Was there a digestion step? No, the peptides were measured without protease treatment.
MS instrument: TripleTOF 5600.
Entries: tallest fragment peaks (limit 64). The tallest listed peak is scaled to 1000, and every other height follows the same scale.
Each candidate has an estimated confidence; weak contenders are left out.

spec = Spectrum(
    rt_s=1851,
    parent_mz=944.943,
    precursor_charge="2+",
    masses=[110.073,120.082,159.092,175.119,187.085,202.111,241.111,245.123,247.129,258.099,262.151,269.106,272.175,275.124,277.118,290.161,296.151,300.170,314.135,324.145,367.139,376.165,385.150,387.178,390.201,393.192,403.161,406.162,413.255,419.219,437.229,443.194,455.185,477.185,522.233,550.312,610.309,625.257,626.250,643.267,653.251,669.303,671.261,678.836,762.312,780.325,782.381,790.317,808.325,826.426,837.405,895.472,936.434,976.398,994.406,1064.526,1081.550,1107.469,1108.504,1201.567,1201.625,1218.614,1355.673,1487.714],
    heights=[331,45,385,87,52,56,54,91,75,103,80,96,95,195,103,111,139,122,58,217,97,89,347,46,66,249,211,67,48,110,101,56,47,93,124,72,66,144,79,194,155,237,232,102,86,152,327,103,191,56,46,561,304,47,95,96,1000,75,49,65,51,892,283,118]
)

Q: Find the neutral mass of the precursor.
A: It comes to 1887.871 Da, via (m/z − 1.00728) × 2.

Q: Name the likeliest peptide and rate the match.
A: ESWMHHWLLFEMSR
Confidence: 99%
Next best: none found

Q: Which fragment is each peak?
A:
- immonium H, 110.073
- immonium F, 120.082
- immonium W, 159.092
- y1, 175.119
- int. MH-CO, 241.111
- y2-NH3, 245.123
- int. HH-CO, 247.129
- y2, 262.151
- int. MH, 269.106
- int. WL-CO, 272.175
- int. HH, 275.124
- int. FE, 277.118
- int. HW-CO, 296.151
- int. WL, 300.170
- int. HW, 324.145
- y3-NH3, 376.165
- b3-H2O, 385.150
- int. LFE, 390.201
- y3, 393.192
- b3, 403.161
- int. MHH, 406.162
- int. WLL, 413.255
- int. HWL, 437.229
- int. WMH, 455.185
- y4, 522.233
- int. HWLL, 550.312
- a5, 643.267
- b5-H2O, 653.251
- y5, 669.303
- b5, 671.261
- a6, 780.325
- y6, 782.381
- b6-H2O, 790.317
- b6, 808.325
- y7, 895.472
- b7-H2O, 976.398
- b7, 994.406
- y8-NH3, 1064.526
- y8, 1081.550
- y9, 1218.614
- y10, 1355.673

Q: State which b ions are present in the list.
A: b3, b5, b6 and b7.

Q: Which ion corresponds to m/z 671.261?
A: For m/z 671.261, the assignment is b5: the first 5 residues (ESWMH), charge 1+.